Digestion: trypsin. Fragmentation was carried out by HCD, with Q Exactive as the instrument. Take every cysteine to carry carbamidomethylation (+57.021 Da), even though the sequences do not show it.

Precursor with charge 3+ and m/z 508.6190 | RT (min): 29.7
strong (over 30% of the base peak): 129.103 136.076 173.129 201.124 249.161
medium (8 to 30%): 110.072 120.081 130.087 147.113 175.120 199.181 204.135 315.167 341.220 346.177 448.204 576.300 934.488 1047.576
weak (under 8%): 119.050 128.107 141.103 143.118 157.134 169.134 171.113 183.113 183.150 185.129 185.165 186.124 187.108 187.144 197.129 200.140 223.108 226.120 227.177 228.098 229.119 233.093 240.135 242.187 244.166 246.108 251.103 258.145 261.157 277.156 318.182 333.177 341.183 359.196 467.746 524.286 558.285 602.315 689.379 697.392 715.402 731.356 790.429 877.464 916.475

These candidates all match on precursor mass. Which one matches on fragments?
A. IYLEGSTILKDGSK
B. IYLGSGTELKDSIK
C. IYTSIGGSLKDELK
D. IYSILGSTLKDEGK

D.

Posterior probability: 99%
Peak annotations:
mz,ion
129.103,y1-H2O
130.087,y1-NH3
136.076,imm. Y
143.118,int. LG-CO
147.113,y1
171.113,int. LG
173.129,int. SI-CO
183.113,int. SI-H2O
186.124,y2-H2O
187.108,y2-NH3
199.181,int. IL-CO
201.124,int. SI
204.135,y2
223.108,int. YS-CO
227.177,int. IL
228.098,int. GST-H2O
233.093,int. YS-H2O
240.135,int. LGS-H2O
242.187,int. LK
246.108,int. GST
249.161,a2
251.103,int. YS
258.145,int. LGS
277.156,b2
315.167,y3-H2O
333.177,y3
346.177,b3-H2O
448.204,y4
467.746,y9++
524.286,y10++
558.285,y5-H2O
576.300,y5
689.379,y6
790.429,y7
877.464,y8
916.475,y9-H2O
934.488,y9
1047.576,y10